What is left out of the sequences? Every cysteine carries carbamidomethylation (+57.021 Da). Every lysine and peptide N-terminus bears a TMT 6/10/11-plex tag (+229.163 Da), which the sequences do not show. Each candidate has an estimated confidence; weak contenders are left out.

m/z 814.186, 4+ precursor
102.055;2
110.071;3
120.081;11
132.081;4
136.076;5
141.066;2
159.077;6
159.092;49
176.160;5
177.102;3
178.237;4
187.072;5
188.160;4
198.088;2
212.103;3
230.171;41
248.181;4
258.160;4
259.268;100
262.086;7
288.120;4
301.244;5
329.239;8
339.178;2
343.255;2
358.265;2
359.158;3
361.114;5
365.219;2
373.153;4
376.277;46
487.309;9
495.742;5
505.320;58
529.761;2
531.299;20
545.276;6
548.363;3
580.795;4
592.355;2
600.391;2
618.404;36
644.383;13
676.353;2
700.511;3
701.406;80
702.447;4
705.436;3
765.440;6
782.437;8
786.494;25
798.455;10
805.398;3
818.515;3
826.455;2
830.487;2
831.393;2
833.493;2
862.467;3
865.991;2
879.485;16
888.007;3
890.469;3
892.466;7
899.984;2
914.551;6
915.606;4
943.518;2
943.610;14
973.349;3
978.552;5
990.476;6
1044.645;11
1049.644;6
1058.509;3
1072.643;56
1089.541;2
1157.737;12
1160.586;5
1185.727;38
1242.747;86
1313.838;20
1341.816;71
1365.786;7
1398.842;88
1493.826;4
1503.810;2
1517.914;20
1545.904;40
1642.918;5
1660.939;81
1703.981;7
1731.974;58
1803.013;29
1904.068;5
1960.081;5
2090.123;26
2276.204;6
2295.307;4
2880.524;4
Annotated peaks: 1398.842 is b9, 1242.747 is b7, 1660.939 is b11, 1341.816 is b8, 505.320 is y2, 1731.974 is b12, 1072.643 is b5, 159.092 is imm(W), 376.277 is y1, 230.171 is intact tag, 1545.904 is b10, 1185.727 is b6, 618.404 is y3, 1803.013 is b13, 2090.123 is b16, 1517.914 is a10, 879.485 is y5, 1157.737 is a6, 120.081 is imm(F), 1044.645 is a5, 487.309 is y2-H2O, 1703.981 is a12, 262.086 is internal NM[Oxidation], 159.077 is internal TG, 765.440 is y4, 2276.204 is b17, 914.551 is y6-CH4SO, 1904.068 is b14, 1642.918 is b11-H2O, 978.552 is y6, 187.072 is internal N[Deamidated]A, 373.153 is internal GEW, 288.120 is internal TGE, 700.511 is b2, 359.158 is internal N[Deamidated]AAT, 141.066 is internal TG-H2O, 343.255 is b1, 102.055 is imm(E), 358.265 is y1-H2O, 600.391 is y3-H2O
Peptide call: LKNEEIGVGFN[Deamidated]AATGEWVNM[Oxidation]IEK
Posterior probability: 95%
Close rivals: none
Modifications: deamidation on N11 and oxidation on M20
Molecular formula: C137[13C]12H236N31[15N]3O44S
Explained intensity: 67%
Cleavages seen: 19 of 22
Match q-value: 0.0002
From protein: Chaperonin GroEL (groEL, P28598)
Position in protein: 466-488
Taxon: Bacillus subtilis
Observed mass: 3252.715 Da
Order not shown by the fragments: N3-E5, G15-E16

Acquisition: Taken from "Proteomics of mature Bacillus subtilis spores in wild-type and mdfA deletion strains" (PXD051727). The origin of the sample is Bacillus subtilis PY79. Recorded for this sample: strain: PY79; material: mature spores; extract: high pH reversed-phase peptide fraction; fraction: 4. The proteins had been digested by trypsin. The instrument was Orbitrap Fusion.